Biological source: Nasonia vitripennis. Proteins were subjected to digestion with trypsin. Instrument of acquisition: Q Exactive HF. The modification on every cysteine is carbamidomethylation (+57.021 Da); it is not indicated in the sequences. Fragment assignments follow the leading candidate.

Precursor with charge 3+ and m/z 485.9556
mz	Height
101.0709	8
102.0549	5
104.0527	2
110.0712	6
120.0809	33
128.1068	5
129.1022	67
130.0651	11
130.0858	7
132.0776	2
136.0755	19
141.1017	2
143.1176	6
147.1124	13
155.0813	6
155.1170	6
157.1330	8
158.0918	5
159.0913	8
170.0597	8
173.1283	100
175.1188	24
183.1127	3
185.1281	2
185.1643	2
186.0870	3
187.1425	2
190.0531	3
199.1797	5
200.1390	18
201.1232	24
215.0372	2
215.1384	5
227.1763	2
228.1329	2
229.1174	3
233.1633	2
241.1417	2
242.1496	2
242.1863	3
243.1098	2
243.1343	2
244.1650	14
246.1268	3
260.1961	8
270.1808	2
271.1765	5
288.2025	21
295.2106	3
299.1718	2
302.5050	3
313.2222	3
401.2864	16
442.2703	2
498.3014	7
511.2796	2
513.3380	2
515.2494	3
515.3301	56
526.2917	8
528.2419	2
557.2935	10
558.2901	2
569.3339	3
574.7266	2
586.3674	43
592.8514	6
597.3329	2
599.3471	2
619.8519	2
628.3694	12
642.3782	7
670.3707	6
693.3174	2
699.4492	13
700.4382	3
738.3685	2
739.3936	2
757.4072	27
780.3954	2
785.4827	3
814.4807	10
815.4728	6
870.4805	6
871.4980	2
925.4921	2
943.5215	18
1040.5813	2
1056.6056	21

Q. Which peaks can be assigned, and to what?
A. y1 (175.1188); y2 (288.2025); y3 (401.2864); y4 (515.3301); y5 (586.3674); y6 (699.4492); y7 (814.4807); y8 (943.5215); y9 (1056.6056); y10^2 (592.8514); y11^2 (628.3694); b2 (201.1232); b5 (513.3380); b6 (642.3782); b7 (757.4072); b8 (870.4805); y1-NH3 (158.0918); y2-NH3 (271.1765); y4-NH3 (498.3014); y5-NH3 (569.3339); y11-NH3^2 (619.8519); b2-H2O (183.1127); b7-H2O (739.3936); a2 (173.1283); a3 (244.1650); internal-LA-CO (157.1330); internal-LA (185.1281); internal-AN (186.0870); internal-IL-CO (199.1797); internal-AK (200.1390); internal-LE-CO (215.1384); internal-IL (227.1763); internal-NI (228.1329); internal-DL (229.1174); internal-KL (242.1863); internal-LE (243.1343); internal-LAN (299.1718); internal-AKL (313.2222); immonium E (102.0549)

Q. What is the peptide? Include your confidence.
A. TVAKLEDLANILR
Match probability: 99%